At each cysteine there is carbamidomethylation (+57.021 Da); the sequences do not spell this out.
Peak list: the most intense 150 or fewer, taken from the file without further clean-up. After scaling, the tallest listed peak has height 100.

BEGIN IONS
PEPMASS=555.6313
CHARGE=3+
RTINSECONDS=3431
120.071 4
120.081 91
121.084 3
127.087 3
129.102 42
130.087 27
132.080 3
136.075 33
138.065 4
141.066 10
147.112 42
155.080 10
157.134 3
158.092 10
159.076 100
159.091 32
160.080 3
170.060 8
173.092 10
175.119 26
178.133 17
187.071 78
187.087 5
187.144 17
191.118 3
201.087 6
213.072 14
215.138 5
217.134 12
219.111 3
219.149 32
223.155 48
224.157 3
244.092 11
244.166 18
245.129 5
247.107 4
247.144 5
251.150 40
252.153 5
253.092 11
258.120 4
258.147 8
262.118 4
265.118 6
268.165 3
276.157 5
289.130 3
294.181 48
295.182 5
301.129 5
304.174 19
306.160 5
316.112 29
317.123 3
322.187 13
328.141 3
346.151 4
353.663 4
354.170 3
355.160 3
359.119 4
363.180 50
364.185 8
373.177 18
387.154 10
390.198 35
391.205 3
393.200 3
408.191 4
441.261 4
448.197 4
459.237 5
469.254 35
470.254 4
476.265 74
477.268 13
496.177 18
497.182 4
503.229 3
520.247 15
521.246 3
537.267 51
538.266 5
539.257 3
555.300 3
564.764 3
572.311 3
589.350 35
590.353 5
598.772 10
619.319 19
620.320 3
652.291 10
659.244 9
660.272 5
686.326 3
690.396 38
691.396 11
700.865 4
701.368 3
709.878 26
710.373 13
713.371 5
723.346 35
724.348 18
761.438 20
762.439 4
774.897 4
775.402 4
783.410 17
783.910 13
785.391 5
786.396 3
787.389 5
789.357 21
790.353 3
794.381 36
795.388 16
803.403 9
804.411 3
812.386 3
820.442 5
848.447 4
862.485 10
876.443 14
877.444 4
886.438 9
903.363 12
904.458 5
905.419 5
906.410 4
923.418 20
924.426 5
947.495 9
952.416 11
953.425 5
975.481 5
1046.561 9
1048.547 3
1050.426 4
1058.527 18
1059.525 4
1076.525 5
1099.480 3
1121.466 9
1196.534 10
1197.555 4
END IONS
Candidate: VFTRDPSTATLLGMR 0.99
Theoretical neutral mass: 1663.8716 Da; Matched intensity: 32%; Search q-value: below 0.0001; From protein: ATP-dependent 6-phosphofructokinase (DPMN_022614, A0A9D4NMT4); Taxon: Dreissena polymorpha; Order taken from the database: T3-D5, P6-S7
Fragment annotation: 120.081: immonium F; 476.265: y4; 363.180: y3; 690.396: y6; 589.350: y5; 219.149: a2; 709.878: y13 2+; 175.119: y1; 761.438: y7; 619.319: b5; 1058.527: b10-H2O; 783.410: y14 2+; 783.910: y14 2+ M+1; 477.268: y4 M+1; 691.396: y6 M+1; 158.092: y1-NH3; 862.485: y8; 803.403: b7; 886.438: b8-H2O; 1046.561: y10; 947.495: a9; 364.185: y3 M+1; 785.391: b7-H2O; 459.237: y4-NH3; 975.481: b9; 590.353: y5 M+1; 1076.525: b10; 247.144: b2; 904.458: b8; 306.160: y2; 775.402: y14-NH3 2+ M+1; 762.439: y7 M+1; 1059.525: b10-H2O M+1; 346.151: y3-NH3; 700.865: y13-H2O 2+; 774.897: y14-NH3 2+; 121.084: immonium F M+1; 1048.547: a10; 804.411: b7 M+1; 701.368: y13-H2O 2+ M+1; 289.130: y2-NH3; 786.396: b7-H2O M+1; 620.320: b5 M+1; 393.200: b7-H2O 2+
Apparently also in the isolation window: HLAFPFYHDQDFK/3 at m/z 555.60, with 147.112: y1; 251.150: b2; 294.181: y2; 322.187: b3; 469.254: b4; 537.267: y4; 652.291: y5; 789.357: y6; 876.443: b7; 952.416: y7; 1099.480: y8; 1196.534: y9

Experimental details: Species: Dreissena polymorpha. Proteins were proteolysed with trypsin. The mass spectrometer used for acquisition was Q Exactive.